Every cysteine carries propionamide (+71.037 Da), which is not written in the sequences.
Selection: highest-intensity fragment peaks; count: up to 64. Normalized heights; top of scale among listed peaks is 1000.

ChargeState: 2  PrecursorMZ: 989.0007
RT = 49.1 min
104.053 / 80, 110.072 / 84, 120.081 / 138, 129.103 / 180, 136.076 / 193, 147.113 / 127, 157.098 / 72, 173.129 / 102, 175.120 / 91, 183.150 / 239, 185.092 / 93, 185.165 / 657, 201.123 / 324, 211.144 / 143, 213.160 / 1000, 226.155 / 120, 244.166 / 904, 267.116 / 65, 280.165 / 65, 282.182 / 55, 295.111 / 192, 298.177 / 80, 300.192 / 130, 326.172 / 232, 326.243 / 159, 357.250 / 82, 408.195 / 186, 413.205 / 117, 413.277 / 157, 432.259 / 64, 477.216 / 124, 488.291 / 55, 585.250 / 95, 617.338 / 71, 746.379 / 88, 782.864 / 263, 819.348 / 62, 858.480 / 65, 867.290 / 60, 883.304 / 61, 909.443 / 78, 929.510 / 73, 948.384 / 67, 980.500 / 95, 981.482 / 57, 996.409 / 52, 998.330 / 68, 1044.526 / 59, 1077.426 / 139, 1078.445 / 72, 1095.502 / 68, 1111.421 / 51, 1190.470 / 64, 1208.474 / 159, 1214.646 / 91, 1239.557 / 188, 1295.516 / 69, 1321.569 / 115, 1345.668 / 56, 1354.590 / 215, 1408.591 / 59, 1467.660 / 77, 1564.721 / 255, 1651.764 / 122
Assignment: LVISPLDGSDAYEEMIPK
Conf.: confident
Formula: C88H141N19O30S
Calculated mass: 1975.9812 Da
Intensity explained: 73%
Bond coverage: 14 of 17
Neutral mass: 1975.987 Da
Residues the ladder does not order: L1-V2, G8-S9, D10-A11
Assigned peaks:
104.053 → immonium M
129.103 → y1-H2O
136.076 → immonium Y
147.113 → y1
157.098 → internal-SP-CO
173.129 → internal-IS-CO
183.150 → internal-PL-CO
185.092 → internal-SP
185.165 → a2
201.123 → internal-IS
211.144 → internal-PL
213.160 → b2
226.155 → y2-H2O
244.166 → y2
280.165 → internal-ISP-H2O
282.182 → internal-VIS-H2O
298.177 → internal-ISP
300.192 → internal-VIS
326.172 → internal-PLD
326.243 → b3
357.250 → y3
413.205 → internal-SPLD
413.277 → b4
488.291 → y4
585.250 → internal-PLDGSD
617.338 → y5
746.379 → y6
782.864 → y14++
909.443 → y7
1095.502 → y9
1239.557 → y11
1354.590 → y12
1467.660 → y13
1564.721 → y14
1651.764 → y15

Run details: Proteolysis was carried out with trypsin. Analysis was carried out on Q Exactive.